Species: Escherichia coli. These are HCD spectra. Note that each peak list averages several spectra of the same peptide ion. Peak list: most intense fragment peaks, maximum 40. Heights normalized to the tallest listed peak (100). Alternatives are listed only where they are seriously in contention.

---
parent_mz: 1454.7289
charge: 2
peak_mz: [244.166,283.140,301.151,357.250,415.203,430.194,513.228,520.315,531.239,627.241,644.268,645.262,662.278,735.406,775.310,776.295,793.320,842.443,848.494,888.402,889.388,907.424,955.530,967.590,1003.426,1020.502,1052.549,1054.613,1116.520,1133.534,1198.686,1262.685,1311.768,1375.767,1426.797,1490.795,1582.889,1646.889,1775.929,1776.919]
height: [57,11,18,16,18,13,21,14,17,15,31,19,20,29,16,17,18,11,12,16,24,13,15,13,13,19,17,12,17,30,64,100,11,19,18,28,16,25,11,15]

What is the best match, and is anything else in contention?
NSVETMMVNLEGVEIPLGM(+15.99)ISQYLPK
How sure: 99%

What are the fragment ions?
- y11, 1262.685
- y11-CH4SO, 1198.686
- y2, 244.166
- b6-H2O, 644.268
- y6, 735.406
- b5-H2O, 513.228
- b6, 662.278
- b6-NH3, 645.262
- y12, 1375.767
- internal PLGM(+15.99), 415.203
- b7, 793.320
- b3, 301.151
- y9, 1052.549
- b7-NH3, 776.295
- b5, 531.239
- y3, 357.250
- b7-H2O, 775.310
- y4, 520.315
- b4, 430.194
- y7, 848.494
- b3-H2O, 283.140
- y12-CH4SO, 1311.768

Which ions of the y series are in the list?
y2, y3, y4, y6, y7, y9, y11 and y12.

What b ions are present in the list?
b3, b4, b5, b6 and b7.